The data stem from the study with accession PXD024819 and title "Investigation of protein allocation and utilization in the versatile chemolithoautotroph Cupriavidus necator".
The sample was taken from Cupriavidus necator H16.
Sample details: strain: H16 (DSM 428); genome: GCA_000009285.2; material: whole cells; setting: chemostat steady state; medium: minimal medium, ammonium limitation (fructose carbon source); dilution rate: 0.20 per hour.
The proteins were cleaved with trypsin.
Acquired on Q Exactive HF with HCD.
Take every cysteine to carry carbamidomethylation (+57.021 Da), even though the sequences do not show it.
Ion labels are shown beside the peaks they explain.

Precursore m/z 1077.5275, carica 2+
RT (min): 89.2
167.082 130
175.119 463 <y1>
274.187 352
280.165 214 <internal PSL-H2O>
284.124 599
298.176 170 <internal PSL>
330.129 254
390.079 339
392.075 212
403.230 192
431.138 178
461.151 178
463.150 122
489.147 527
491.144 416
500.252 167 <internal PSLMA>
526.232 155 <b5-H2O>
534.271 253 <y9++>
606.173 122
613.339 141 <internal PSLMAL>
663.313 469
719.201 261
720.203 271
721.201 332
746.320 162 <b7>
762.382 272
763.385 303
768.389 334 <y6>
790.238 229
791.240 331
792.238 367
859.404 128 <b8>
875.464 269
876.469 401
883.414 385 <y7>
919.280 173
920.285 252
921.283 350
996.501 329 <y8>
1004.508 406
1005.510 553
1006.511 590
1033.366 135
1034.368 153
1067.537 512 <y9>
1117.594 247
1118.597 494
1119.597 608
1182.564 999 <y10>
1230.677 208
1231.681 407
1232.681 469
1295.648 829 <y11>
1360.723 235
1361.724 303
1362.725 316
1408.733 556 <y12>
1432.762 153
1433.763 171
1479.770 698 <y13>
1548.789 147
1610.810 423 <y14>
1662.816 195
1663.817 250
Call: DMPSLMALLDALDTYSLER
Match probability: 99%
Calculated mass: 2153.0384 Da
Precursor mass error: +0.9 ppm
Intensity explained: 33%
Bond coverage: 10 of 18
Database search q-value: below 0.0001
Source protein: ATPase involved in DNA replication initiation (H16_A3079, Q0K767)
Measured neutral mass: 2153.040 Da